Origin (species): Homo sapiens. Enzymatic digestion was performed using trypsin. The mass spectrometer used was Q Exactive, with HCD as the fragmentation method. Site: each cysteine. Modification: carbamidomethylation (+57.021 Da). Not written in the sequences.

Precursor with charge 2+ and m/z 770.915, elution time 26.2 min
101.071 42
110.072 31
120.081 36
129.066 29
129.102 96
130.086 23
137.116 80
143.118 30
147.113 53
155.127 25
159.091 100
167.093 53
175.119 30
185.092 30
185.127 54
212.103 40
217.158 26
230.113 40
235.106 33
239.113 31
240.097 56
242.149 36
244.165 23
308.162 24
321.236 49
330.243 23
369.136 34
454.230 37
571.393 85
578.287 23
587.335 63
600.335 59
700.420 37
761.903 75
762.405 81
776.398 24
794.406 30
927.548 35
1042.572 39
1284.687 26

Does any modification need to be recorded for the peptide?
Yes; a heavy SILAC label on K11 and a heavy SILAC label on R12.

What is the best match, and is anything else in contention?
{"QQELDNLLHEK[+8.0142]R[+10.0083]": "high"}

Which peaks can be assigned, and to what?
101.071 (a1+), 110.072 (immonium H), 185.127 (y1+), 239.113 (b2-H2O+), 240.097 (b2-NH3+), 321.236 (y2+), 369.136 (b3-NH3+), 587.335 (y4+), 700.420 (y5+), 761.903 (prec-H2O++), 762.405 (prec-NH3++), 927.548 (y7+), 1042.572 (y8+), 1284.687 (y10+)

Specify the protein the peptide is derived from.
Transducin beta-like protein 3 (TBL3, Q12788), residues 654 to 665.